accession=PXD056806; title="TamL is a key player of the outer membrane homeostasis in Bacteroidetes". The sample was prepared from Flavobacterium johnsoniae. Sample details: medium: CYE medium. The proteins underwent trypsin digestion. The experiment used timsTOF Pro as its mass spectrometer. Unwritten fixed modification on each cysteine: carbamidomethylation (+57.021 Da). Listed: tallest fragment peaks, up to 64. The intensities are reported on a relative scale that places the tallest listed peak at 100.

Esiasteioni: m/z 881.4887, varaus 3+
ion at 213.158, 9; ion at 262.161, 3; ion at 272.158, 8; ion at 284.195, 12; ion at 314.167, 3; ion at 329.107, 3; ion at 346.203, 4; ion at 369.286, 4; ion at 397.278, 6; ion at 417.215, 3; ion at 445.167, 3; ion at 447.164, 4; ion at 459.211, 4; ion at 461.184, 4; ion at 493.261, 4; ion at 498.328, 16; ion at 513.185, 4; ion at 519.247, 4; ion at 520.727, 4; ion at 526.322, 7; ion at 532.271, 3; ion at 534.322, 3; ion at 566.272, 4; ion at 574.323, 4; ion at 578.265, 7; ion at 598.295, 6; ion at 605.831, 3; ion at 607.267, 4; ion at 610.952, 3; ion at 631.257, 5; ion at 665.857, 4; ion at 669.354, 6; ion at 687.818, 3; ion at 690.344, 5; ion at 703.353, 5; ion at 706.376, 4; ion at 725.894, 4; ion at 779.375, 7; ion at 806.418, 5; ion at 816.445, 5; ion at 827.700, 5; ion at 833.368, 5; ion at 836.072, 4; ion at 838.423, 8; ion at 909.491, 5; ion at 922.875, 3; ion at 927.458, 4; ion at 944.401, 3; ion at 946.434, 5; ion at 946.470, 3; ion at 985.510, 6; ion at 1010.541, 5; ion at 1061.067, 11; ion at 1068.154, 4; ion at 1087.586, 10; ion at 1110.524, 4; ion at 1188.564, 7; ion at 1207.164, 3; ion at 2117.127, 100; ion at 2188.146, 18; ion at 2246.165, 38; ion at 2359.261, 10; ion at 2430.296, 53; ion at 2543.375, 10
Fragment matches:
- 2117.127: y(18)
- 2430.296: y(21)
- 2246.165: y(19)
- 498.328: a(5)
- 284.195: b(3)
- 2543.375: y(22)
- 2359.261: y(20)
- 213.158: b(2)
- 526.322: b(5)
- 397.278: b(4)
- 669.354: y(11) 2+
- 1010.541: y(17) 2+
- 369.286: a(4)
Interpretation: VLALEPEVILLDEPFSQIDAFRK (0.90)
Modifications: none | Chemical formula: C123H196N28O36 | Calculated mass: 2641.4367 Da | Precursor mass error: +2.9 ppm | Explained intensity: 53% | Backbone bonds with an ion: 7 of 22 | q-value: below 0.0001 | Precursor neutral mass: 2641.444 Da